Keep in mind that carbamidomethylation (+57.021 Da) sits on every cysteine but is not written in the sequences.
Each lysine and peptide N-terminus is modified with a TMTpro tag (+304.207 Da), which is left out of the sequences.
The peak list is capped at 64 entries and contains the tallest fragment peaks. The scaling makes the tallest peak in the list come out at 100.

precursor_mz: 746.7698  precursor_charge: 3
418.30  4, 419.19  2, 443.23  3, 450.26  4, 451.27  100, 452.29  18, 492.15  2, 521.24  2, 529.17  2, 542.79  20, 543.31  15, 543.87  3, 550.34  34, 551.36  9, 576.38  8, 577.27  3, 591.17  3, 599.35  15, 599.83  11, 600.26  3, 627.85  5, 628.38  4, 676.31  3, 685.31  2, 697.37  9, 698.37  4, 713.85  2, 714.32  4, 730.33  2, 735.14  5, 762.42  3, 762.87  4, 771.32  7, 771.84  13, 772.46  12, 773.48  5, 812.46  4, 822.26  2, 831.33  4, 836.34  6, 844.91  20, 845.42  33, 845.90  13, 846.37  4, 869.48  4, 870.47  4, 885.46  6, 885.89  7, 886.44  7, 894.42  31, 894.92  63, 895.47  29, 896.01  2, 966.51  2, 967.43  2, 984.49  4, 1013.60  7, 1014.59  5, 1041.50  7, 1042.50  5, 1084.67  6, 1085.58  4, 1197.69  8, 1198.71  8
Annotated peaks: y1 +K (451.27), y2 +V (550.34), y3 +F (697.37), y4 +D (812.46), y5 +G (869.48), y6 +D (984.49), y7 +G (1041.50), b1 +L (418.30), b3 +GT (576.38), b5 +PV (772.46), b7 +LQ (1013.60), b8 +A (1084.67), b8++ (542.79), b9 +L (1197.69), b9++ (599.35), b10++ +G (627.85), b12++ +DG (713.85), b13++ +D (771.84), b14++ +F (845.42), b15++ +V (894.92), y6-H2O (966.51), y6-NH3 (967.43), y1 iso1 (452.29), y2 iso1 (551.36), b3 iso1 (577.27), y3 iso1 (698.37), b5 iso1 (773.48), b7 iso1 (1014.59), y7 iso1 (1042.50), b8 iso1 (1085.58)
Interpretation: LGTPVLQALGDGDFVK - 0.99
Modified residues: only the fixed ones; Bonds covered: 12 of 15; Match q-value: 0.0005; Protein: Phosphoenolpyruvate carboxykinase [GTP], mitochondrial (PCK2, Q16822); Protein's organism: Homo sapiens; Neutral mass: 2237.288 Da; Residues the ladder does not order: G2-T3, P4-V5, L6-Q7

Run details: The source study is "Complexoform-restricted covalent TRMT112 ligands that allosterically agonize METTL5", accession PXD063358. In terms of species, the sample is from Homo sapiens. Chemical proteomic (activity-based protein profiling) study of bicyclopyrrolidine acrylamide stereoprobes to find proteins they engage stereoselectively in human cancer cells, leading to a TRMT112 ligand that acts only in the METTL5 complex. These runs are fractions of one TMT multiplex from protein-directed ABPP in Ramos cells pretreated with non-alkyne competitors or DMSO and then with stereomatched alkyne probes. Experimental condition: strain: Ramos; material: cells; extract: streptavidin enrichment of probe-labelled proteins (protein-directed ABPP); method: TMT multiplex, MS3, Orbitrap; multiplexed conditions: DMSO or competitors FWG-1A, FWG-1B, FWG-2A, FWG-2B (50 µM, 3 h) followed by alkyne probes FWG-3A, FWG-3B, FWG-4A, FWG-4B (10 µM, 1 h); fraction: 08. Enzyme used for proteolysis: trypsin. Fragmentation used: CID. Fragments were measured at unit resolution, so match them within 0.5 m/z.